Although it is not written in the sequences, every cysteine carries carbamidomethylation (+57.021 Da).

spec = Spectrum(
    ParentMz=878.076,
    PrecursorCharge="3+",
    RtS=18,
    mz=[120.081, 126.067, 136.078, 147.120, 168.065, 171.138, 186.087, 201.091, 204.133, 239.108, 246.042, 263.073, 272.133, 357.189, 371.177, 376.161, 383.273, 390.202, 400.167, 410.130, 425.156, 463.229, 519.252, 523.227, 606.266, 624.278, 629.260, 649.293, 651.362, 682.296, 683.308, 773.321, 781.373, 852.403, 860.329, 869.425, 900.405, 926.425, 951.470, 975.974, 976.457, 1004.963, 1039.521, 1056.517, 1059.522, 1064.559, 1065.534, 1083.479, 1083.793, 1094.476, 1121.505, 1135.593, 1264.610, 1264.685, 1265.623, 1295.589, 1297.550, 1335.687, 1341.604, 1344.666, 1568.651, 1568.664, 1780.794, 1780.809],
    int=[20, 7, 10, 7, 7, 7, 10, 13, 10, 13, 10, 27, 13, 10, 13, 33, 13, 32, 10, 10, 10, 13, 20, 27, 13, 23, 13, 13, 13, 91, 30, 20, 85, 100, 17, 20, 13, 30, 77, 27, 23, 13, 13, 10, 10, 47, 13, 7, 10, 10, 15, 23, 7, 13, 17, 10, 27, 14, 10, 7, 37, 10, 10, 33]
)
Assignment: DM[Oxidation]LFTTSQDNQAEALVAVYEGEGK (very high)
PTMs: oxidation on M2 | Calculated mass: 2631.2010 Da | Intensity explained: 54% | Bonds covered: 12 of 23 | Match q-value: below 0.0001 | Measured neutral mass: 2631.206 Da | Order not fixed by the main ion series: D1-M2, L3-F4, T6-Q11, A12-E13, Y19-E20, G21-E22, G23-K24
Fragment ions: 120.081: immonium F | 136.078: immonium Y | 204.133: y2 | 263.073: b2 | 390.202: y4 | 523.227: b4 | 606.266: b5-H2O | 624.278: b5 | 682.296: y6 | 781.373: y7 | 852.403: y8 | 951.470: y9 | 1004.963: y19 2+ | 1064.559: y10 | 1135.593: y11 | 1297.550: b11 | 1335.687: y13 | 1568.651: b14 | 1780.809: b16

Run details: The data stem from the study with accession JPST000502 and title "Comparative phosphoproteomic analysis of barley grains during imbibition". Embryos from imbibed half-grains were extracted in 8 M urea, digested with Lys-C and trypsin, and SDB-XC desalted. Phosphopeptides were enriched by HAMMOC titania tips and analysed by LC-MS/MS on a TripleTOF 5600. Proteolysis was carried out with trypsin. Mass spectrometer used: TripleTOF 5600.